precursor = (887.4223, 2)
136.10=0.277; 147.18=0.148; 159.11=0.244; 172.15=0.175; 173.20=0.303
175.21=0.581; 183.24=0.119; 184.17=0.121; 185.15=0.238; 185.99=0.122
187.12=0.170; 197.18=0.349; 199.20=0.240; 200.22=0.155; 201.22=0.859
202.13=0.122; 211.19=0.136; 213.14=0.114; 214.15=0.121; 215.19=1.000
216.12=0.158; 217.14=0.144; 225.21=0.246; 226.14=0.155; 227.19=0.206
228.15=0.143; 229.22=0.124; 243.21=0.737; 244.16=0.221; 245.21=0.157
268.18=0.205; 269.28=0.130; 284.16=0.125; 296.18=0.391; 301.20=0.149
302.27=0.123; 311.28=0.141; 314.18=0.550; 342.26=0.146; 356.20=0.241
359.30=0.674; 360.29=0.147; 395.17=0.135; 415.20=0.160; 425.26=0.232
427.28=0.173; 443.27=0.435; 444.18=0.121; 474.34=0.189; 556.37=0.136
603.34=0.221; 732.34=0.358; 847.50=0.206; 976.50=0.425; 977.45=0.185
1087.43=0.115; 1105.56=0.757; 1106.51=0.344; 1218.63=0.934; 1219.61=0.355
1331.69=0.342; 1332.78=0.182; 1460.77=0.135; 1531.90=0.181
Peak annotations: 175.21 y1 +R, 359.30 y3 +AL, 474.34 y4 +D, 603.34 y5 +E, 732.34 y6 +E, 847.50 y7 +D, 976.50 y8 +E, 1105.56 y9 +E, 1218.63 y10 +L, 1331.69 y11 +I, 1460.77 y12 +E, 1531.90 y13 +A, 243.21 b2 +EI, 314.18 b3 +A, 443.27 b4 +E, 556.37 b5 +I, 342.26 y3-NH3, 225.21 b2-H2O, 296.18 b3-H2O, 425.26 b4-H2O, 215.19 a2, 415.20 a4 or y7-H2O²⁺, 360.29 y3 iso1, 444.18 b4 iso1, 977.45 y8 iso1, 1106.51 y9 iso1, 1219.61 y10 iso1, 1332.78 y11 iso1
Peptide candidates: {"EIAEILEEDEEDALR": "high"}
Molecular formula: C74H120N18O32
Error: -0.9 ppm
Bonds covered: 12 of 14
Observed mass: 1772.830 Da

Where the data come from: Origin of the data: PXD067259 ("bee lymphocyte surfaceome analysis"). Origin (species): Apis mellifera. Sample conditions: material: hemocytes; extract: cell-surface tryptic shaving peptides. Digestion: trypsin. The mass spectrometer used was Orbitrap Exploris 240, with HCD as the fragmentation method. Fragment tolerance: 0.5 m/z.